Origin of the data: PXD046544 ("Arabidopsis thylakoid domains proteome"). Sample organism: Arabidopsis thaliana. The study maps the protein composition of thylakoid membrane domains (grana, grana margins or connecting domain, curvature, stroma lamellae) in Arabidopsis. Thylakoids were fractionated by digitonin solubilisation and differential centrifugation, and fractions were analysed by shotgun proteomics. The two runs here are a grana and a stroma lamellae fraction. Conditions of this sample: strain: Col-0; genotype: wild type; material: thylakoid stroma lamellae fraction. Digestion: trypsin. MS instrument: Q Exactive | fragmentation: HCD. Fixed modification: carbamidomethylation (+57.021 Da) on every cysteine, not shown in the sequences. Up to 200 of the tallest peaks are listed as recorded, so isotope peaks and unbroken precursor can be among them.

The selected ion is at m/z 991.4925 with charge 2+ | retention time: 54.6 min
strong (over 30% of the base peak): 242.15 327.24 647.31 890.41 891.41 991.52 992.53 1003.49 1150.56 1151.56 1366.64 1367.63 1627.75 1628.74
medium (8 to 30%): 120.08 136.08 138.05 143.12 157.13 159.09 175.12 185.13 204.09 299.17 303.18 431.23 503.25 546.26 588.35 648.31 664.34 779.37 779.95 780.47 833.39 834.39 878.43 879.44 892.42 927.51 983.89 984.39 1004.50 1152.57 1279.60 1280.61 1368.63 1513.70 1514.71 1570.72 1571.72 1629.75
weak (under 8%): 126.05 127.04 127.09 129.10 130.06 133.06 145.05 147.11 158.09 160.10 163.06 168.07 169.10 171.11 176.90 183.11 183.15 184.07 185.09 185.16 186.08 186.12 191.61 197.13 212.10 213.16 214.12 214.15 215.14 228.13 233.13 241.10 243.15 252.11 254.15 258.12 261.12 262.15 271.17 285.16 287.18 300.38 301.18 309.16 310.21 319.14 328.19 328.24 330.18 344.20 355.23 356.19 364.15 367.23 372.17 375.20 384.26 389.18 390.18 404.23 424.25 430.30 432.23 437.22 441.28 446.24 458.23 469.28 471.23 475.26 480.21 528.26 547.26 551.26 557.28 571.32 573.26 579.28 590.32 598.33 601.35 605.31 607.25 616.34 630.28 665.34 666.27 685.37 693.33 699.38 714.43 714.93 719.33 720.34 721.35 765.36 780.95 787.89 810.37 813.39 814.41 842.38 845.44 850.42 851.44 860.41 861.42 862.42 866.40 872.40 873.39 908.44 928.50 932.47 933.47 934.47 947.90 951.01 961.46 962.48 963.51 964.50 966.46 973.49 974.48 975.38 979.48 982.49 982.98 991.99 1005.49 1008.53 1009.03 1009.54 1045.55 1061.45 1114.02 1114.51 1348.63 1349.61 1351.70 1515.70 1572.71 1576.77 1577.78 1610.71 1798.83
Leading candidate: LAGIGGFSEFLGWTDQQR (prob. 99%)
Theoretical neutral mass: 1980.9694 Da
Error: +0.5 ppm
Explained intensity: 59%
Measured neutral mass: 1980.970 Da
Residues the ladder does not order: L1-A2
Fragment matches:
ion	m/z
imm. F	120.08
int GI-CO	143.12
a2	157.13
y1-NH3	158.09
imm. W	159.09
imm. W 13C	160.10
int GI	171.11
y1	175.12
b2	185.13
a3	214.15
int GIG	228.13
b3	242.15
b3 13C	243.15
int GIGG	285.16
int AGIG	299.17
y2	303.18
a4	327.24
a4 13C	328.24
b4	355.23
int FSE	364.15
int IGGF	375.20
y3	431.23
a6	441.28
b6	469.28
y4	546.26
y4 13C	547.26
a7	588.35
b7-H2O	598.33
b7	616.34
y5-NH3	630.28
y5	647.31
y5 13C	648.31
b8-H2O	685.37
b9-H2O	814.41
y6	833.39
y6 13C	834.39
y7-H2O	872.40
y7-NH3	873.39
y7	890.41
y7 13C	891.41
y7 13C2	892.42
b10	979.48
parent-H2O++	982.49
parent-NH3++	982.98
y8	1003.49
y8 13C	1004.50
y9	1150.56
y9 13C	1151.56
y9 13C2	1152.57
y10	1279.60
y10 13C	1280.61
y11-H2O	1348.63
y11-NH3	1349.61
y11	1366.64
y11 13C	1367.63
y11 13C2	1368.63
y12	1513.70
y12 13C	1514.71
y12 13C2	1515.70
y13	1570.72
y13 13C	1571.72
y13 13C2	1572.71
y14-NH3	1610.71
y14	1627.75
y14 13C	1628.74
y14 13C2	1629.75